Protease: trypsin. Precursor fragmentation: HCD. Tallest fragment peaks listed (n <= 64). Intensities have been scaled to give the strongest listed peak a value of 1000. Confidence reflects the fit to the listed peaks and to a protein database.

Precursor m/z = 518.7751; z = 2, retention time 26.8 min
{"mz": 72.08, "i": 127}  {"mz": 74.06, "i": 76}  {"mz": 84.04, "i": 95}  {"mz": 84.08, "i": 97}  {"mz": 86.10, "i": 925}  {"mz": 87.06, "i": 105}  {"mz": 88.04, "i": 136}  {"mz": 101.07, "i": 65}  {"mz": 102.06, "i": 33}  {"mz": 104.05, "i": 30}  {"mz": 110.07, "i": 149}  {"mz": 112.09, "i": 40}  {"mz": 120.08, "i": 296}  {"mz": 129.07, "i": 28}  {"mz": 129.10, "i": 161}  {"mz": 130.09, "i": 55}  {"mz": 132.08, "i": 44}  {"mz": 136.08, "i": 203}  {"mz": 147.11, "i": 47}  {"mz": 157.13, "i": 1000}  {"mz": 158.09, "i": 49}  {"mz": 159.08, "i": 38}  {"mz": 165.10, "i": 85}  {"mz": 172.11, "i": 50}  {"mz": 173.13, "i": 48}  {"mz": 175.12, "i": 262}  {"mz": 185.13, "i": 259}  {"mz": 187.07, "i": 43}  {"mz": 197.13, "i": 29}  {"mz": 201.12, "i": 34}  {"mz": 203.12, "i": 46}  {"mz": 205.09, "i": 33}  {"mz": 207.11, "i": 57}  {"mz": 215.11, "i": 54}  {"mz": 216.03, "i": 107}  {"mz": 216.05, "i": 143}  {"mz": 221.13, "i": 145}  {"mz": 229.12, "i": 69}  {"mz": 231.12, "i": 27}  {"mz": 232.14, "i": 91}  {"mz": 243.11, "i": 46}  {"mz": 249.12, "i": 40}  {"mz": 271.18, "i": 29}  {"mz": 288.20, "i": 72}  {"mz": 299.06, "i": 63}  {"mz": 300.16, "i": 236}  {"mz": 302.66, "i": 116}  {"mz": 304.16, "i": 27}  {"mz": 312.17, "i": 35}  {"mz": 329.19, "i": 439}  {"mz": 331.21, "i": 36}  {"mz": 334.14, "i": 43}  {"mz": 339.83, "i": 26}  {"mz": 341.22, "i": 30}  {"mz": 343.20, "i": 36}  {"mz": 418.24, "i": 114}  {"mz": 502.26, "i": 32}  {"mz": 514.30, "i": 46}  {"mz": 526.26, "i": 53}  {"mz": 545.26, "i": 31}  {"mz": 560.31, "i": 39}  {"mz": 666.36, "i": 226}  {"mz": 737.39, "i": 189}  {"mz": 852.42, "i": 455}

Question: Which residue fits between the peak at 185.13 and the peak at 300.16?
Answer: They sit 115.03 apart, and that matches aspartate (D) (residue mass 115.03).

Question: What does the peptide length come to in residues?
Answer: 10 residues.

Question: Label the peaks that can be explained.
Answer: 72.08 = V immonium, 74.06 = T immonium, 86.10 = L/I immonium, 88.04 = D immonium, 112.09 = R-NH3 immonium, 120.08 = F immonium, 157.13 = a2, 158.09 = y1-NH3, 159.08 = internal-DA-CO, 175.12 = y1, 185.13 = b2, 187.07 = internal-DA, 201.12 = internal-ID-CO, 215.11 = y2-NH3, 221.13 = internal-FT-CO, 229.12 = internal-ID, 232.14 = y2, 249.12 = internal-FT, 300.16 = b3, 331.21 = y3, 334.14 = internal-DAF, 418.24 = y4, 502.26 = y5-NH3, 666.36 = y6, 737.39 = y7, 852.42 = y8

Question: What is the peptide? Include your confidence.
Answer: AIDAFTSVGR (almost certain, 99%)

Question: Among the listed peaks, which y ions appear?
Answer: y1, y2, y3, y4, y6, y7 and y8.

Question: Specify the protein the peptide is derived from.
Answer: 2 amino 3 ketobutyrate coenzyme A ligase (EmuJ_000107200, A0A087VY86), residues 406 to 415.

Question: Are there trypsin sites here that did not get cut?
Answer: No.